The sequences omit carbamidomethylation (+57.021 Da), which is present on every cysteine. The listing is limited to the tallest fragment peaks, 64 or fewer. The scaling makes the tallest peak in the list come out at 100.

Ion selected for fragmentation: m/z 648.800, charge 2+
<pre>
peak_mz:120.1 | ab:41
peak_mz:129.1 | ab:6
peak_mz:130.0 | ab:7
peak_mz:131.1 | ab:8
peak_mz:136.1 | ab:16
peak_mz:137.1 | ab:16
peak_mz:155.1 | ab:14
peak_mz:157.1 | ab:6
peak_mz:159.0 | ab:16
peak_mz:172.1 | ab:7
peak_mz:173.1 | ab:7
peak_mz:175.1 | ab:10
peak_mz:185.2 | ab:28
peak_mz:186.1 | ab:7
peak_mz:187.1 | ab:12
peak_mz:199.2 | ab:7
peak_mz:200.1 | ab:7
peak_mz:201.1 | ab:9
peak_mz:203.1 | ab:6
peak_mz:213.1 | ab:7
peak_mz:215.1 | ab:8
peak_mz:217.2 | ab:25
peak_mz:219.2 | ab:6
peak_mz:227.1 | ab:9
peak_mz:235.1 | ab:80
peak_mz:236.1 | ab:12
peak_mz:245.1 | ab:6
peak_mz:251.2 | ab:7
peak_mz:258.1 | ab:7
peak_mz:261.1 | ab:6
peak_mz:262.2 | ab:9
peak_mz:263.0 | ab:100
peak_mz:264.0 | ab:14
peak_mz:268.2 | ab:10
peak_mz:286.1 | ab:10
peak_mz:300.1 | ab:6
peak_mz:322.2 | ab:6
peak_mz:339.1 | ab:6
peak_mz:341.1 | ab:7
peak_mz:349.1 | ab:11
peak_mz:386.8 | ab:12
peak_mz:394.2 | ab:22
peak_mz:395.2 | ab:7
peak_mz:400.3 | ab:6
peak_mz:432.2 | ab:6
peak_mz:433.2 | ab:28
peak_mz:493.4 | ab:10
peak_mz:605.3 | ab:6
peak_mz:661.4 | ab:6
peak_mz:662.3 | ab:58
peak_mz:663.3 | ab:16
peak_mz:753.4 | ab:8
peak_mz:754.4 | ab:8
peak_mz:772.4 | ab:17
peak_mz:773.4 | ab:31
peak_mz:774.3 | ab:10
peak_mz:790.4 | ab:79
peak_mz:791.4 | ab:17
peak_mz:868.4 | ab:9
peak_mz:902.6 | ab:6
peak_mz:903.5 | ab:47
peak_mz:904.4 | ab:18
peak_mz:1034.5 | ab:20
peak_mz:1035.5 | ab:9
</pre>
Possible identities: {"DFMIQGGDFTR(+10)": 0.99}
Modified residues: a heavy SILAC label on R11; Monoisotopic mass: 1295.5844 Da; Backbone bonds with an ion: 8 of 10; From protein: Peptidyl-prolyl cis-trans isomerase B (PPIB, P23284); Position in protein: 99-109; Species: Homo sapiens; Neutral mass: 1295.585 Da; Stretches of unproven order: D1-F2, G7-D8
Ions assigned:
ion	m/z
b2	263.0
a2	235.1
y7	790.4
y6	662.3
y8	903.5
imm F	120.1
y7-NH3	773.4
y1	185.2
y3	433.2
b3	394.2
y9	1034.5
y8 13C	904.4
y7 13C	791.4
y7-H2O	772.4
y6 13C	663.3
y7-H2O(2+)	386.8
y7-NH3 13C	774.3
y2-H2O	268.2
y2	286.1
y9 13C	1035.5
b3 13C	395.2
y5	605.3
b2-H2O	245.1

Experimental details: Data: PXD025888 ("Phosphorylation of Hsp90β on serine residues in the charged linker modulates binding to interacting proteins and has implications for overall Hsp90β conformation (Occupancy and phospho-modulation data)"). The sample under study is from Homo sapiens. Note that the instrument was Orbitrap Fusion. The fragment scans are low resolution (about ±0.5 m/z).